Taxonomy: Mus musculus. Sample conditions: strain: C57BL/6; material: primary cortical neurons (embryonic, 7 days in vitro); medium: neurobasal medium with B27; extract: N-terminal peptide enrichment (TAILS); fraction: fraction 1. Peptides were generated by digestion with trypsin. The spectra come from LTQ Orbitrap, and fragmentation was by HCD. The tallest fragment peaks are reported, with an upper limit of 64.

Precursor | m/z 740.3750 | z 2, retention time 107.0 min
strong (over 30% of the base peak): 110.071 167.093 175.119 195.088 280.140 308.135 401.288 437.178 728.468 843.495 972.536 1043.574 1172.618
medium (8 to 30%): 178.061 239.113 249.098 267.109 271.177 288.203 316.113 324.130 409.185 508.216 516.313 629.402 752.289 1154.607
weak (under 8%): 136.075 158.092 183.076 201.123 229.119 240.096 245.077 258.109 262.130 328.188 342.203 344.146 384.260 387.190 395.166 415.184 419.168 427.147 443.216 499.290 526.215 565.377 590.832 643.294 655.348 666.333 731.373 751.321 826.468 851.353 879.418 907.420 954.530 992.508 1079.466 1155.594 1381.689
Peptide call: (ac)-AGHEAEDVLDILR (prob. 0.99)
Chemical formula: C63H102N18O23 | Monoisotopic mass: 1478.7365 Da | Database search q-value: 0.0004 | Precursor neutral mass: 1478.735 Da | Order taken from the database: A1-G2
Peak labels: 110.07: imm(H), 158.09: y1-NH3, 167.09: int GH-CO, 175.12: y1, 195.09: int GH, 201.12: int LD-CO, 229.12: int LD, 239.11: int HE-CO, 245.08: int ED, 249.10: int HE-H2O, 267.11: int HE, 271.18: y2-NH3, 280.14: a3, 288.20: y2, 308.14: b3, 316.11: int AED, 324.13: int GHE, 328.19: int DVL, 342.20: int LDI, 344.15: int EDV, 384.26: y3-NH3, 395.17: int GHEA, 401.29: y3, 409.19: a4, 415.18: int AEDV, 419.17: b4-H2O, 437.18: b4, 443.22: int DVLD, 499.29: y4-NH3, 508.22: b5, 516.31: y4, 629.40: y5, 655.35: y11 2+, 728.47: y6, 731.37: prec-H2O 2+, 752.29: b7, 826.47: y7-NH3, 843.50: y7, 851.35: b8, 954.53: y8-H2O, 972.54: y8, 1043.57: y9, 1079.47: b10, 1154.61: y10-H2O, 1155.59: y10-NH3, 1172.62: y10